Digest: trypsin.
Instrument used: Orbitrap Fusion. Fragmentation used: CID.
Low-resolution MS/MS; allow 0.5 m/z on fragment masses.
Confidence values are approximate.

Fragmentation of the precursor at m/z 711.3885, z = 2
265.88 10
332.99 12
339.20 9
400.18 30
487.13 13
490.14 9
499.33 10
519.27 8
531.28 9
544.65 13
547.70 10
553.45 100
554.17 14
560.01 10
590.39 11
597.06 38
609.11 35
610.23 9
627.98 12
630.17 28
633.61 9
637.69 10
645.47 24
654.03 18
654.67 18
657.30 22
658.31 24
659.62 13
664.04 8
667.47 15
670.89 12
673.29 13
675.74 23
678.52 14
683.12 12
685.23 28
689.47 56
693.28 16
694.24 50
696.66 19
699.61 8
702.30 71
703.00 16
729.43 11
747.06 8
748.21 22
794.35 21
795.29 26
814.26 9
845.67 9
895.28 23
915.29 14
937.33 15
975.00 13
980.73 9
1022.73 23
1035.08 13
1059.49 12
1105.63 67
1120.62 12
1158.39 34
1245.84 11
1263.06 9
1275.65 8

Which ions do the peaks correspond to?
400.18 (y3); 499.33 (y4); 553.45 (y10^2); 657.30 (y6); 702.30 (parent-18^2); 748.21 (b7-17); 794.35 (y7); 895.28 (y8); 1105.63 (y10)

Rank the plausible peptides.
STQPLTHGTVPQR (very high)

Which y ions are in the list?
y3, y4, y6, y7, y8 and y10.